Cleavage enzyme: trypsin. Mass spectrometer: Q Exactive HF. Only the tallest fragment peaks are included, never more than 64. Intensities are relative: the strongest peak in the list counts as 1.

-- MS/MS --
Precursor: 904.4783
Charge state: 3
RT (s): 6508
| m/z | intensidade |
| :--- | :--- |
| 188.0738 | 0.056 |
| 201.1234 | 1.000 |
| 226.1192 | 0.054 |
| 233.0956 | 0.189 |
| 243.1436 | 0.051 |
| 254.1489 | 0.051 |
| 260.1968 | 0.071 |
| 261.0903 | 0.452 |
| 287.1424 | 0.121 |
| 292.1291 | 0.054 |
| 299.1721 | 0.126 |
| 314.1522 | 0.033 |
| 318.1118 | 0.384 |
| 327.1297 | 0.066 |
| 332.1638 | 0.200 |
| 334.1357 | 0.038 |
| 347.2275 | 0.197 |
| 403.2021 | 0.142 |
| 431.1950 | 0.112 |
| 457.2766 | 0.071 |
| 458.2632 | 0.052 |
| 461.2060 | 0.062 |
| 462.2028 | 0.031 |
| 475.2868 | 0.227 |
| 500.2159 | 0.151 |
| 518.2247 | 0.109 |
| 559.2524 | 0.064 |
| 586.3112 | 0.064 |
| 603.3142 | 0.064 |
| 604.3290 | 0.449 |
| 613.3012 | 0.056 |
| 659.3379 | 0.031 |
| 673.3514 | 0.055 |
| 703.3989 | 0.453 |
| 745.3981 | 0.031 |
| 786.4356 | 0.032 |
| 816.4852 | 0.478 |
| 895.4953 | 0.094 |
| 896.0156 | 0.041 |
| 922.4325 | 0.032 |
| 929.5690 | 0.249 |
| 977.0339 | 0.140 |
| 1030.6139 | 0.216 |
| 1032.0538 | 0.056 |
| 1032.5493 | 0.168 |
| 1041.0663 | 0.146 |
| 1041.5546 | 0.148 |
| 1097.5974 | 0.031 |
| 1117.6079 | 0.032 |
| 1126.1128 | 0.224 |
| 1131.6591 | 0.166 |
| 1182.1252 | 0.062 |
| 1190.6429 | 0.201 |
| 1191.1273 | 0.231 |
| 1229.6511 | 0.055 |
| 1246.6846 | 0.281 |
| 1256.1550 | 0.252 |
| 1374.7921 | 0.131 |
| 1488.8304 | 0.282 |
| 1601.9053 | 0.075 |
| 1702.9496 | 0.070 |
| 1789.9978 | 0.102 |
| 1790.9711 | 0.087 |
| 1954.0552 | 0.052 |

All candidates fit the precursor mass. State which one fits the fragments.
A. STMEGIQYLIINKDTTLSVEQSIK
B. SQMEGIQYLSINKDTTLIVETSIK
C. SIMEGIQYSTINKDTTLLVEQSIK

SIMEGIQYSTINKDTTLLVEQSIK (C).

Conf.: confident
Labelled peaks:
  260.1968 y2
  347.2275 y3
  475.2868 y4
  604.3290 y5
  703.3989 y6
  816.4852 y7
  929.5690 y8
  1030.6139 y9
  1131.6591 y10
  1246.6846 y11
  1374.7921 y12
  1488.8304 y13
  1601.9053 y14
  1702.9496 y15
  1789.9978 y16
  895.4953 y16++
  977.0339 y17++
  1041.0663 y18++
  1097.5974 y19++
  1126.1128 y20++
  1190.6429 y21++
  1256.1550 y22++
  201.1234 b2
  332.1638 b3
  461.2060 b4
  518.2247 b5
  922.4325 b8
  457.2766 y4-H2O
  458.2632 y4-NH3
  586.3112 y5-H2O
  1229.6511 y11-NH3
  1032.0538 y18-H2O++
  1032.5493 y18-NH3++
  1117.6079 y20-NH3++
  1182.1252 y21-NH3++
  314.1522 b3-H2O
  500.2159 b5-H2O
  613.3012 b6-H2O
  233.0956 internal ME-CO
  243.1436 internal NK
  261.0903 internal ME
  292.1291 internal QY
  299.1721 internal GIQ
  318.1118 internal MEG
  431.1950 internal IMEG